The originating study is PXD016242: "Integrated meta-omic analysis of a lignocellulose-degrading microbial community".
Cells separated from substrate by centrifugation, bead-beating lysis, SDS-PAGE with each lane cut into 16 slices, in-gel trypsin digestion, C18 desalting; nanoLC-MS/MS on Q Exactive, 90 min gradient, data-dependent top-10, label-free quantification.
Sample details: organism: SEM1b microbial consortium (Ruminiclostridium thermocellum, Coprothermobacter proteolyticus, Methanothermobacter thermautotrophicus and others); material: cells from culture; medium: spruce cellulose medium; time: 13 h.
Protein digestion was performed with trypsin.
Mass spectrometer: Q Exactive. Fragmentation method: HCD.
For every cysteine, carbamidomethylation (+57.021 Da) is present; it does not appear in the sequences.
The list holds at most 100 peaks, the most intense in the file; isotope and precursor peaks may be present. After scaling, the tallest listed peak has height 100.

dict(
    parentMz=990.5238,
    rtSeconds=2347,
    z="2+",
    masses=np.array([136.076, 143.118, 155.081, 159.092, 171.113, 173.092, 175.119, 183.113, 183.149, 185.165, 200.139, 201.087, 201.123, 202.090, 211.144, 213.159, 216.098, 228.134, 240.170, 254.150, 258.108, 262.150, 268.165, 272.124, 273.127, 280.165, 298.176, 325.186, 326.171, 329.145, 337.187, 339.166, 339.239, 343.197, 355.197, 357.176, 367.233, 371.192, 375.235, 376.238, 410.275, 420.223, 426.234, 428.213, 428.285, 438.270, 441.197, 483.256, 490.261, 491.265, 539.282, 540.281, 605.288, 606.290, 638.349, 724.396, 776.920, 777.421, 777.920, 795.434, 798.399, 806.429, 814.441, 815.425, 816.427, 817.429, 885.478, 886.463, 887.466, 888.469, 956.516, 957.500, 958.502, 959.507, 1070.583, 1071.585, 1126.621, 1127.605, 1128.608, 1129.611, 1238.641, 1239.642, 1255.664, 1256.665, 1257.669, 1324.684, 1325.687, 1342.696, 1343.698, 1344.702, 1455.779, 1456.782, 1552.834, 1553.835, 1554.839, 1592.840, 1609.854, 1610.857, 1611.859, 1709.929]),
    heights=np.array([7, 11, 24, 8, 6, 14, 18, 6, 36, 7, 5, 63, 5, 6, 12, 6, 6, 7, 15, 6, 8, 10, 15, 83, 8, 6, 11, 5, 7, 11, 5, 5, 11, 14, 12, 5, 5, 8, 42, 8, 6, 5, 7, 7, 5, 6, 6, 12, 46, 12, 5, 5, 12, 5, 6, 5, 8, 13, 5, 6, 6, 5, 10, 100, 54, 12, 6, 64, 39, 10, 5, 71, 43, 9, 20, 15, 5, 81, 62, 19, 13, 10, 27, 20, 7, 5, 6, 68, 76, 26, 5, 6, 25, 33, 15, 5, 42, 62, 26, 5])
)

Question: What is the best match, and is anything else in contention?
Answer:
  AEAVGPISQGLAAPIN[Deamidated]DLSR [very high]

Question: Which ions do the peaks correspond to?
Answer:
ion	m/z
internal AV-CO	143.118
internal GP	155.081
internal AV	171.113
a2	173.092
y1	175.119
internal IS-H2O	183.113
internal PI-CO	183.149
b2	201.087
internal IS	201.123
b2 13C	202.090
internal PI	211.144
internal SQ	216.098
internal AVG	228.134
internal VGP	254.150
y2	262.150
internal GPI	268.165
b3	272.124
b3 13C	273.127
internal PIS-H2O	280.165
internal PIS	298.176
internal AVGP	325.186
internal PIN[Deamidated]	326.171
a4	343.197
internal GPIS	355.197
internal EAVG	357.176
internal VGPI	367.233
b4	371.192
y3	375.235
y3 13C	376.238
internal PISQ	426.234
b5	428.213
internal PIN[Deamidated]D	441.197
internal PISQG	483.256
y4	490.261
y4 13C	491.265
y5	605.288
y5 13C	606.290
b7	638.349
y15(2+)	776.920
y15(2+) 13C	777.421
y15(2+) 13C2	777.920
y7-NH3	798.399
y7	815.425
y7 13C	816.427
y7 13C2	817.429
y8	886.463
y8 13C	887.466
y8 13C2	888.469
y9	957.500
y9 13C	958.502
y9 13C2	959.507
y10	1070.583
y10 13C	1071.585
y11	1127.605
y11 13C	1128.608
y11 13C2	1129.611
y12-NH3	1238.641
y12-NH3 13C	1239.642
y12	1255.664
y12 13C	1256.665
y12 13C2	1257.669
y13-H2O	1324.684
y13-H2O 13C	1325.687
y13	1342.696
y13 13C	1343.698
y13 13C2	1344.702
y14	1455.779
y14 13C	1456.782
y15	1552.834
y15 13C	1553.835
y15 13C2	1554.839
y16-NH3	1592.840
y16	1609.854
y16 13C	1610.857
y16 13C2	1611.859